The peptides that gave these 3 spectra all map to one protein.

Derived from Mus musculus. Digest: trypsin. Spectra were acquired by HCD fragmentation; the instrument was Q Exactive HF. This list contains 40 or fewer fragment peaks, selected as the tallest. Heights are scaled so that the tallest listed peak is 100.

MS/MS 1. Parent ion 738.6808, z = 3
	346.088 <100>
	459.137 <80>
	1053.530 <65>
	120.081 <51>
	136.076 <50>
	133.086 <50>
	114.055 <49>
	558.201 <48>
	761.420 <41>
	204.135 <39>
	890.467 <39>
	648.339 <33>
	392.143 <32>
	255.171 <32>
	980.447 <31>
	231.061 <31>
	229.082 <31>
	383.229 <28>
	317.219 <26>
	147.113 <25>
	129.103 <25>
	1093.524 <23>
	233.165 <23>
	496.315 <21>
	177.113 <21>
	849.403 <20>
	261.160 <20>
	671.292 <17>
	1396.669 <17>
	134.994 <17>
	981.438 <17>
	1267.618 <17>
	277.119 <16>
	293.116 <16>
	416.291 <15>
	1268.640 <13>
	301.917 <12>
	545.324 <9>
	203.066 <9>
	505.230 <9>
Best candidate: [Acetyl]-ADDDVLFEDVYELCEVIGK
Conf.: 99%
What each peak is:
	346.088 <100> "internal-DDD"
	459.137 <80> "b4"
	1053.530 <65> "y9"
	120.081 <51> "immonium F"
	136.076 <50> "immonium Y"
	133.086 <50> "?"
	114.055 <49> "b1"
	558.201 <48> "b5"
	761.420 <41> "y7"
	204.135 <39> "y2"
	890.467 <39> "y8"
	648.339 <33> "y6"
	392.143 <32> "internal-FED"
	255.171 <32> "?"
	980.447 <31> "?"
	231.061 <31> "internal-DD"
	229.082 <31> "b2"
	383.229 <28> "?"
	317.219 <26> "y3"
	147.113 <25> "y1"
	129.103 <25> "y1-H2O"
	1093.524 <23> "?"
	233.165 <23> "internal-LF-CO"
	496.315 <21> "?"
	177.113 <21> "?"
	849.403 <20> "?"
	261.160 <20> "internal-LF"
	671.292 <17> "b6"
	1396.669 <17> "y12"
	134.994 <17> "?"
	981.438 <17> "?"
	1267.618 <17> "y11"
	277.119 <16> "internal-FE"
	293.116 <16> "internal-YE"
	416.291 <15> "y4"
	1268.640 <13> "?"
	301.917 <12> "?"
	545.324 <9> "?"
	203.066 <9> "internal-DD-CO"
	505.230 <9> "internal-LFED"

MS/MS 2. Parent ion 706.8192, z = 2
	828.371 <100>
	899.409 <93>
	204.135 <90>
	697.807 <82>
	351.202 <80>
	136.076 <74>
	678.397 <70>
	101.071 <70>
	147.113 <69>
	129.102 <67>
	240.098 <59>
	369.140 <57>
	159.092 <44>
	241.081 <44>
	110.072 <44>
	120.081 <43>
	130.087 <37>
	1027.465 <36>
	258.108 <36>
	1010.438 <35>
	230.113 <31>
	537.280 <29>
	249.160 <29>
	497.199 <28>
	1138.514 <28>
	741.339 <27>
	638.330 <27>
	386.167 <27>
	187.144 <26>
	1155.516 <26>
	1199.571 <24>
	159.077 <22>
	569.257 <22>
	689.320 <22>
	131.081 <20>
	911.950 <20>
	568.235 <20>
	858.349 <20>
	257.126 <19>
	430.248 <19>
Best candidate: QEQQASCTWFGK
Conf.: 99%
What each peak is:
	828.371 <100> "y7"
	899.409 <93> "y8"
	204.135 <90> "y2"
	697.807 <82> "precursor-H2O^2"
	351.202 <80> "y3"
	136.076 <74> "?"
	678.397 <70> "?"
	101.071 <70> "a1"
	147.113 <69> "y1"
	129.102 <67> "y1-H2O"
	240.098 <59> "b2-H2O"
	369.140 <57> "b3-NH3"
	159.092 <44> "immonium W"
	241.081 <44> "b2-NH3"
	110.072 <44> "?"
	120.081 <43> "immonium F"
	130.087 <37> "y1-NH3"
	1027.465 <36> "y9"
	258.108 <36> "b2"
	1010.438 <35> "y9-NH3"
	230.113 <31> "a2"
	537.280 <29> "y4"
	249.160 <29> "?"
	497.199 <28> "b4-NH3"
	1138.514 <28> "?"
	741.339 <27> "y6"
	638.330 <27> "y5"
	386.167 <27> "b3"
	187.144 <26> "?"
	1155.516 <26> "y10"
	1199.571 <24> "?"
	159.077 <22> "internal-AS"
	569.257 <22> "y10-H2O^2"
	689.320 <22> "?"
	131.081 <20> "internal-AS-CO"
	911.950 <20> "?"
	568.235 <20> "b5-NH3"
	858.349 <20> "b8-H2O"
	257.126 <19> "internal-QQ"
	430.248 <19> "?"

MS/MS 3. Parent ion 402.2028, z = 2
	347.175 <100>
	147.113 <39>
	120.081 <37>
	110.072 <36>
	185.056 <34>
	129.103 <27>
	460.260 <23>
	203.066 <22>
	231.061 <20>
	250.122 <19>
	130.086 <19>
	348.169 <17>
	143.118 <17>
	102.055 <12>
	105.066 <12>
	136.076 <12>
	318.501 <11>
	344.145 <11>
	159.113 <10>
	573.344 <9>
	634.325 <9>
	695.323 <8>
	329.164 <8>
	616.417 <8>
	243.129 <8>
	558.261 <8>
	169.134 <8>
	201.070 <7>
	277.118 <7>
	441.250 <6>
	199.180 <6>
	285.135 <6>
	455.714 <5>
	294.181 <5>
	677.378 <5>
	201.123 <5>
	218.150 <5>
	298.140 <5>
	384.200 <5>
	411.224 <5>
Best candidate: DDLIPCK
Conf.: 99%
What each peak is:
	347.175 <100> "y3"
	147.113 <39> "y1"
	120.081 <37> "?"
	110.072 <36> "?"
	185.056 <34> "?"
	129.103 <27> "y1-H2O"
	460.260 <23> "y4"
	203.066 <22> "a2"
	231.061 <20> "b2"
	250.122 <19> "y2"
	130.086 <19> "y1-NH3"
	348.169 <17> "?"
	143.118 <17> "?"
	102.055 <12> "?"
	105.066 <12> "?"
	136.076 <12> "?"
	318.501 <11> "?"
	344.145 <11> "b3"
	159.113 <10> "?"
	573.344 <9> "y5"
	634.325 <9> "?"
	695.323 <8> "?"
	329.164 <8> "y3-H2O"
	616.417 <8> "?"
	243.129 <8> "?"
	558.261 <8> "?"
	169.134 <8> "?"
	201.070 <7> "internal-PC"
	277.118 <7> "?"
	441.250 <6> "?"
	199.180 <6> "?"
	285.135 <6> "?"
	455.714 <5> "?"
	294.181 <5> "?"
	677.378 <5> "?"
	201.123 <5> "?"
	218.150 <5> "?"
	298.140 <5> "?"
	384.200 <5> "?"
	411.224 <5> "?"

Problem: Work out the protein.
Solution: Peripheral plasma membrane protein CASK (Cask, O70589).

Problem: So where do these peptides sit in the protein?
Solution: ADDDVLFEDVYELCEVIGK (2-20), DDLIPCK (628-634), QEQQASCTWFGK (692-703).

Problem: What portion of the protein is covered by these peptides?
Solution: The sequence coverage is 38 of 926 residues, equal to 4%.